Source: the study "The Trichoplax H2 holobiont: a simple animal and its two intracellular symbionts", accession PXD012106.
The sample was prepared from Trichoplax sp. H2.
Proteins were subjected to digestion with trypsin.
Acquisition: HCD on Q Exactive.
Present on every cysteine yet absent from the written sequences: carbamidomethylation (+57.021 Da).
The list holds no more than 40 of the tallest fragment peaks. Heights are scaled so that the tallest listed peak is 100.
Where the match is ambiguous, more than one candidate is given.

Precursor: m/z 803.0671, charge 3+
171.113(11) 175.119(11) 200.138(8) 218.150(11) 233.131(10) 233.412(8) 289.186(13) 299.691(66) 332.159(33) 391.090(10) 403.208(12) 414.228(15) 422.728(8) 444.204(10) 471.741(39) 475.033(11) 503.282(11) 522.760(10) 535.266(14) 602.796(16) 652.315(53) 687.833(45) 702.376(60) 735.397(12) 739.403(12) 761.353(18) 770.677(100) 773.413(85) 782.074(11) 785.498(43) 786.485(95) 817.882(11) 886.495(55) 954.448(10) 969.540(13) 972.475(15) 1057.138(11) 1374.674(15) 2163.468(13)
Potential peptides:
- VKADRDEASPYAAM(ox)LAAQDVAAK | firm
Modified residues: oxidation on M14
Molecular formula: C102H167N29O36S
Monoisotopic mass: 2406.1849 Da
Bonds covered: 10 of 22
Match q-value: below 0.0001
Neutral mass: 2406.179 Da
Labelled peaks:
171.113(11)(internal VA) 175.119(11)(unassigned) 200.138(8)(y2-H2O+) 218.150(11)(y2+) 233.131(10)(unassigned) 233.412(8)(unassigned) 289.186(13)(y3+) 299.691(66)(unassigned) 332.159(33)(internal PYA) 391.090(10)(unassigned) 403.208(12)(unassigned) 414.228(15)(unassigned) 422.728(8)(unassigned) 444.204(10)(unassigned) 471.741(39)(unassigned) 475.033(11)(unassigned) 503.282(11)(y5+) 522.760(10)(unassigned) 535.266(14)(b10++) 602.796(16)(unassigned) 652.315(53)(b12++) 687.833(45)(b13++) 702.376(60)(y7+) 735.397(12)(unassigned) 739.403(12)(unassigned) 761.353(18)(b14++) 770.677(100)(unassigned) 773.413(85)(y8+) 782.074(11)(unassigned) 785.498(43)(unassigned) 786.485(95)(unassigned) 817.882(11)(unassigned) 886.495(55)(y9+) 954.448(10)(unassigned) 969.540(13)(y10-CH4SO+) 972.475(15)(b9+) 1057.138(11)(unassigned) 1374.674(15)(b13+) 2163.468(13)(unassigned)